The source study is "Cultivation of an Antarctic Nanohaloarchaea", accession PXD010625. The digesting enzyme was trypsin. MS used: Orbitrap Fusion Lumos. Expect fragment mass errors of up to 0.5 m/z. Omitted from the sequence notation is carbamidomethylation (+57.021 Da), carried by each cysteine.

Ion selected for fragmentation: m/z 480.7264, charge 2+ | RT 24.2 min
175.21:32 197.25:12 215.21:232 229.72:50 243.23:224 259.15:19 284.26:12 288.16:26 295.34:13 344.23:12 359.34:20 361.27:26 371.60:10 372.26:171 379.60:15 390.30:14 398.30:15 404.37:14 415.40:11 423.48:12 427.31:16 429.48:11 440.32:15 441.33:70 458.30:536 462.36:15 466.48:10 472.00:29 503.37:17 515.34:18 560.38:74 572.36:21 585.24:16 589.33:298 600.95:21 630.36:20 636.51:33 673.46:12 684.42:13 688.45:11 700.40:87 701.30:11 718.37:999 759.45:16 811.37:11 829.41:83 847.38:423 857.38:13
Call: LEEMPGER, probability 0.99
Modified residues: none; Elemental formula: C39H65N11O15S; Error: +0.0 ppm; Bond coverage: 6 of 7; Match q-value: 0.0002
Identified fragments:
175.21 y1
361.27 y3
458.30 y4
229.72 y4(2+)
589.33 y5
718.37 y6
847.38 y7
243.23 b2
372.26 b3
441.33 y4-NH3
700.40 y6-H2O
829.41 y7-H2O
215.21 a2
472.00 prec-H2O(2+)
701.30 y6-H2O+i